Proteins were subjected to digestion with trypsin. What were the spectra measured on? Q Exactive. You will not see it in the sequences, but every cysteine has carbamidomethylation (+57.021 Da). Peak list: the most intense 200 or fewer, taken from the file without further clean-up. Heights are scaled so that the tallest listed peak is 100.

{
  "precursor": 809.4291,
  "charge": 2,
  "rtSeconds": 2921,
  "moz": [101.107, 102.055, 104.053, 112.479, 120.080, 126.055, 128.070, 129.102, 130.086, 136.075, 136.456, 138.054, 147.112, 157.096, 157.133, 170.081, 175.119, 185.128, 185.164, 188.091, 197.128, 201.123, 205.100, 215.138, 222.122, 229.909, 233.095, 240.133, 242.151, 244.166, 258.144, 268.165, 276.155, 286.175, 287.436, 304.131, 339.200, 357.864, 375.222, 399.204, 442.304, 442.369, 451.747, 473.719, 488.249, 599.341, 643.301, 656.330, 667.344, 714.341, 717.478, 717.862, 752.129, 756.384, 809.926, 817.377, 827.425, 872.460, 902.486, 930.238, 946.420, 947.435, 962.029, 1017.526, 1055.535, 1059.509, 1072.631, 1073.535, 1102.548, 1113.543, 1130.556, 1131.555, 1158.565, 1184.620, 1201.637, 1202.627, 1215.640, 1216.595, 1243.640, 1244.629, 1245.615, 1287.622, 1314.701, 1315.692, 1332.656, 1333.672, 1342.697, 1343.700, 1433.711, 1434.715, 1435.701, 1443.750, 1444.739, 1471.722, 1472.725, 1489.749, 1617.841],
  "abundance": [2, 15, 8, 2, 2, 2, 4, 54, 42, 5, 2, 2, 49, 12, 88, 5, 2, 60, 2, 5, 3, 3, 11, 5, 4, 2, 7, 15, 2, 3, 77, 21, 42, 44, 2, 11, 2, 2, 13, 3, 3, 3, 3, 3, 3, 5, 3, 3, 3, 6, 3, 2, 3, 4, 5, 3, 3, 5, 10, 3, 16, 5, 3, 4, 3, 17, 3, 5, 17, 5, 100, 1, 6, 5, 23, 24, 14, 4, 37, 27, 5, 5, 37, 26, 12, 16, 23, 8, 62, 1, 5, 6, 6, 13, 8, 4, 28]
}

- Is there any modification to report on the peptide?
  No, nothing to report.

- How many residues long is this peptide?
  It has 14 residues.

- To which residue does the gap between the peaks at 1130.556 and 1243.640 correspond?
  gap=113.084; residue=leucine or isoleucine (L/I); residue mass=113.084

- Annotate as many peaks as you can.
  147.11 -> y1 +K | 276.16 -> y2 +E | 375.22 -> y3 +V | 902.49 -> y7 | 451.75 -> y7(2+) | 1017.53 -> y8 +D | 1201.64 -> y10 +AL | 1332.66 -> y11 +M | 1433.71 -> y12 +T | 185.13 -> b2 +AL | 286.18 -> b3 +T | 488.25 -> b5 +MA | 872.46 -> b8 +LDR | 1130.56 -> b10 +EE | 1243.64 -> b11 +L | 1342.70 -> b12 +V | 1471.72 -> b13 +E | 129.10 -> y1-H2O | 130.09 -> y1-NH3 | 258.14 -> y2-H2O | 599.34 -> y5-H2O | 1184.62 -> y10-NH3 | 268.17 -> b3-H2O | 399.20 -> b4-H2O | 157.13 -> a2 | 1102.55 -> a10 | 1215.64 -> a11 | 1314.70 -> a12 | 1443.75 -> a13 | 1617.84 -> parent | 197.13 -> int. LT-H2O | 205.10 -> int. TM-CO | 215.14 -> int. LT | 233.10 -> int. TM | 304.13 -> int. TMA | 101.11 -> Imm-K | 102.06 -> Imm-E | 104.05 -> Imm-M | 1131.56 -> b10 M+1 | 1343.70 -> b12 M+1 | 1434.72 -> y12 M+1 | 1472.73 -> b13 M+1

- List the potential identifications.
  ALTMALDREELVEK (prob. 99%)

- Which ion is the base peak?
  The peak at m/z 1130.556 is the ion b10, which here means the first 10 residues (ALTMALDREE), charge 1+.

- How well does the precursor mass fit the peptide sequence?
  The mass error is -0.4 ppm, as the calculated m/z is 809.4295.

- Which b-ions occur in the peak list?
  b2, b3, b5, b8, b10, b11, b12 and b13.

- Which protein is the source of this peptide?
  Solute-binding protein family 5 domain-containing protein (HMPREF9195_01266, A0AA87NS15, Treponema medium), residues 314 to 327.